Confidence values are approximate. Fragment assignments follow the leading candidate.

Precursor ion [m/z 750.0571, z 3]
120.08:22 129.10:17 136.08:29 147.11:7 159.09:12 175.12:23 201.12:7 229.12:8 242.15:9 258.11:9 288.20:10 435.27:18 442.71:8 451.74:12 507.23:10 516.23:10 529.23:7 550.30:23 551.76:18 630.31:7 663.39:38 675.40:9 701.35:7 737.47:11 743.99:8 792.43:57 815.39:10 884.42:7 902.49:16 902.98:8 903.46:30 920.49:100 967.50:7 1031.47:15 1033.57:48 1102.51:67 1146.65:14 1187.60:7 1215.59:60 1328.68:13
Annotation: y1 +R (175.12), y2 +L (288.20), y3 +F (435.27), y4 +D (550.30), y5 +I (663.39), y6 +E (792.43), y7 +Q (920.49), y8 +I (1033.57), y9 +L (1146.65), b5 (630.31), b6 +A (701.35), b7 +N (815.39), b9 +SE (1031.47), b9^2 (516.23), b10 +A (1102.51), b10^2 (551.76), b11 +L (1215.59), b12 +I (1328.68), y7-NH3 (903.46), y7-H2O^2 (451.74), b8-H2O (884.42), b8-H2O^2 (442.71), b9-H2O^2 (507.23), a11 (1187.60), int(DL-CO) (201.12), int(DL) (229.12), int(IQ) (242.15), int(E(+57.02)A) (258.11), Imm-F (120.08)
Sequence: KSDLE(+57.02)ANSEALIQEIDFLR [35%] or KSD(+57.02)LEANSEALIQEIDFLR [30%]
The site of the modification is ambiguous.
Precursor neutral mass: 2247.149 Da

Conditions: For digestion, trypsin was used. Tandem mass spectra were obtained on Orbitrap Fusion Lumos by means of HCD fragmentation.